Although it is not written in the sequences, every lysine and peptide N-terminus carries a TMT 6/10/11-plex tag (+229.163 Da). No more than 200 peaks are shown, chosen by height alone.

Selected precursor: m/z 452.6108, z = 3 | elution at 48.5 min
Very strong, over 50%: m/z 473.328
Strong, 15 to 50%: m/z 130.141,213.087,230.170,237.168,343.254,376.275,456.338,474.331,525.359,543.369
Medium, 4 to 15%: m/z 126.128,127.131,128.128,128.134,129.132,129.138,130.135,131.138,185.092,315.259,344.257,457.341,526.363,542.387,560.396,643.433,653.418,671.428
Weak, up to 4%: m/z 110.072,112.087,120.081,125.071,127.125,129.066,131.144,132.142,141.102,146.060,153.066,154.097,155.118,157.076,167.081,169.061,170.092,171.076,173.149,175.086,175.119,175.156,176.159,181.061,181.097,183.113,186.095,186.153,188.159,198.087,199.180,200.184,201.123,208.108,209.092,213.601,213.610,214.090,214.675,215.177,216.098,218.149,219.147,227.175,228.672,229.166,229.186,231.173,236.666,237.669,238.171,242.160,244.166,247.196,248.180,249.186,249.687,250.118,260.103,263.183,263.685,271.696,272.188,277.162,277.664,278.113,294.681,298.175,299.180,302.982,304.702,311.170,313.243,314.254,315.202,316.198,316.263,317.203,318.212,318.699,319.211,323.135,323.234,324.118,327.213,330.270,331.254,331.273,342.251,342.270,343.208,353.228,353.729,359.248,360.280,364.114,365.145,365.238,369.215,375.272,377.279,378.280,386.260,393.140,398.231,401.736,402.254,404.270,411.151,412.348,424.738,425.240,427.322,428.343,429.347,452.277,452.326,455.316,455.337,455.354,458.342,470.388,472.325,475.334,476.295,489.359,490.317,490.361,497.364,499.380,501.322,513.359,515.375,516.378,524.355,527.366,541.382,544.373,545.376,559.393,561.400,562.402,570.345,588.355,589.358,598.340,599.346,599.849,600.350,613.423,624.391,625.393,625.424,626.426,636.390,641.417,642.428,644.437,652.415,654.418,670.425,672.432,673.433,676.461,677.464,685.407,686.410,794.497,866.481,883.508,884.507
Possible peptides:
- IISQPDPK	very strong
Modifications: only the fixed ones | Elemental formula: C56[13C]8H108N12[15N]2O17 | Theoretical neutral mass: 1354.8226 Da | Error: -8.9 ppm | Matched intensity: 83% | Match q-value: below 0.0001 | Source protein: Glycogen debranching enzyme (AGL, A8BQB4) | Position in protein: 324-331 | Species: Equus caballus | Stretches of unproven order: none
Fragment assignments:
y2: 473.328
b1: 343.254
tag ion: 230.170
y1: 376.275
b2: 456.338
b3: 543.369
b3-H2O: 525.359
int PD: 213.087
reporter ion: 130.141
y2+i: 474.331
y2^2: 237.168
int PD-CO: 185.092
reporter ion: 130.135
a1: 315.259
reporter ion: 128.134
b4: 671.428
reporter ion: 129.138
reporter ion: 129.132
reporter ion: 131.138
reporter ion: 126.128
reporter ion: 128.128
a4: 643.433
reporter ion: 127.131
b4-H2O: 653.418
b2+i: 457.341
b1+i: 344.257
b3-H2O+i: 526.363
b3+i: 544.373
y3: 588.355
y1+i: 377.279
a2: 428.343
b4+i: 672.432
y4: 685.407
a3: 515.375
y2^2+i: 237.669
reporter ion: 127.125
tag ion+i: 231.173
int PD+i: 214.090
a4+i: 644.437
int SQ: 216.098
b4-H2O+i: 654.418
a1+i: 316.263
y2+2i: 475.334
int SQ-H2O: 198.087
y4+i: 686.410
int PD-CO+i: 186.095
y3-H2O: 570.345
y1-NH3: 359.248
b6: 883.508
y3+i: 589.358
y4^2: 343.208
a2+i: 429.347
b6-NH3: 866.481
y2-H2O: 455.316
reporter ion: 131.144
a3+i: 516.378
y3^2: 294.681
b6+i: 884.507
int IS-H2O: 183.113
b3+2i: 545.376
reporter ion+i: 132.142
b4+2i: 673.433
b3-H2O+2i: 527.366
y5-H2O^2: 398.231
int IS: 201.123
b2+2i: 458.342
y2^2+2i: 238.171
y1+2i: 378.280

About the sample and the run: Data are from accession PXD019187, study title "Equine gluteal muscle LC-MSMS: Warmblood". The sample was taken from Equus caballus. Recorded for this sample: strain: Warmblood; material: gluteus medius muscle; mixed groups: myofibrillar myopathy and control horses in one TMT10 set; extract: RIPA buffer protein extract, tryptic peptides. Proteolytic enzyme: trypsin. Instrument used: Q Exactive HF.